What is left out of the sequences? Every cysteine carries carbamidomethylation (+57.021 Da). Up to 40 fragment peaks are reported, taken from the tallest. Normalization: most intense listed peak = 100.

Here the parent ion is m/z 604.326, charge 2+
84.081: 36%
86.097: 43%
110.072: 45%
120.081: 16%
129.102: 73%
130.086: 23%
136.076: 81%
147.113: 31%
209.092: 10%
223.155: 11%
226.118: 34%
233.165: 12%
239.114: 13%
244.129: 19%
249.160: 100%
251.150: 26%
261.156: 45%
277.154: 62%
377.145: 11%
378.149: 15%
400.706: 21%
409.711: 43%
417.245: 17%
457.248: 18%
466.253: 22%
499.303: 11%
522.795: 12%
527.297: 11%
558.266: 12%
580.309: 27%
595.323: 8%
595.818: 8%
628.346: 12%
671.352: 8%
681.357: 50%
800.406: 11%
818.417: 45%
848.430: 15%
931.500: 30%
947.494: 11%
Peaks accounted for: y_1 (147.11), y_2 (261.16), y_4 (417.25), y_5 (580.31), y_6 (681.36), y_7 (818.42), y_7^2 (409.71), y_8 (931.50), y_8^2 (466.25), y_9^2 (522.80), b_2 (277.15), b_4 (527.30), b_5 (628.35), b_7 (848.43), b_8 (947.49), y_1-H2O (129.10), y_1-NH3 (130.09), y_2-NH3 (244.13), y_7-H2O (800.41), y_7-H2O^2 (400.71), y_8-H2O^2 (457.25), a_2 (249.16), a_4 (499.30), precursor-H2O^2 (595.32), precursor-NH3^2 (595.82), int LH-CO (223.16), int HT (239.11), int LH (251.15), imm(K-NH3) (84.08), imm(L/I) (86.10), imm(H) (110.07), imm(Y) (136.08)
First choice: YLLHTYGVNK (firm)
Calculated mass: 1206.6397 Da
Intensity explained: 89%
Backbone bonds with an ion: 9 of 9
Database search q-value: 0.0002
Protein match: Putative lipoprotein (PBR_2389, D8DUB3)
Location: 218-227
Protein's organism: Segatella baroniae

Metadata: Sample: Segatella baroniae B14. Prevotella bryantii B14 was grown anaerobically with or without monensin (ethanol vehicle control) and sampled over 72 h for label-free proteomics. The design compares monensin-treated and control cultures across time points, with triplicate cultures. Conditions of this sample: strain: B14; material: cells; medium: M2-B. The digestion used trypsin. Run on Q Exactive HF, fragmented with HCD.